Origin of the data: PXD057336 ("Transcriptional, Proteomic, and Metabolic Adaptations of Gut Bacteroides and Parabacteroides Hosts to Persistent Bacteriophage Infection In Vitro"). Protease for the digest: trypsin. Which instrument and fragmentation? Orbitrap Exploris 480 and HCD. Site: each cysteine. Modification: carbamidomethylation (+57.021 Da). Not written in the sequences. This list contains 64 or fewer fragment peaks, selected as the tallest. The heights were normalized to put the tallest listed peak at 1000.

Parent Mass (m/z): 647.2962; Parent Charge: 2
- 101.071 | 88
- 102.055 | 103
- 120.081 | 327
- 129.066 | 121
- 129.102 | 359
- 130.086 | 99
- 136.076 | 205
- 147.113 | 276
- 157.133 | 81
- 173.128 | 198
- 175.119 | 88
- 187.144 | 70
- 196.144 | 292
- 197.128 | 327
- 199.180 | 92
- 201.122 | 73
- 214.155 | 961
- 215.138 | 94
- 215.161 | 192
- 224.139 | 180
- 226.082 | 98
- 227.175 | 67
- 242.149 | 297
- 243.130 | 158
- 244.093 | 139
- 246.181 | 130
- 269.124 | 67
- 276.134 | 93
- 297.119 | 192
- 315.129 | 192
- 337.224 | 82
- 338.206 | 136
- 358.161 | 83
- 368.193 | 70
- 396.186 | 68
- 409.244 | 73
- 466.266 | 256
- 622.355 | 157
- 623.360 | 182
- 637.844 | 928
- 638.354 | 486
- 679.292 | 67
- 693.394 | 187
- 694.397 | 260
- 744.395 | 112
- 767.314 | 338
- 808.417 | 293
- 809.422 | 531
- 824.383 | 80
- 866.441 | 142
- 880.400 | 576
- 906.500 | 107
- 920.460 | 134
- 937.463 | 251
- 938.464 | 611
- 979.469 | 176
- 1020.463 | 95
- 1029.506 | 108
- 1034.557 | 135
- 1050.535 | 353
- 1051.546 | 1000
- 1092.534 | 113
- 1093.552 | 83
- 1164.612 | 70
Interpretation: ENAVIENMMSR
Probability correct: 0.90
Molecular formula: C51H88N16O19S2 | Calculated mass: 1292.5853 Da | Backbone bonds with an ion: 5 of 10 | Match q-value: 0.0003
Interpreted peaks: y1 (175.119); y6 (767.314); y7 (880.400); y8 (979.469); b2 (244.093); b3 (315.129); b2-H2O (226.082); b3-H2O (297.119); b4-H2O (396.186); a1 (102.055)
Likely interfering peptide: QILEDAGVGYVK [z=2] - y1 (147.113); b2 (242.149); y2 (246.181); y3 (409.244); y4 (466.266); y6 (622.355); y7 (693.394); y8 (808.417); y9 (937.463)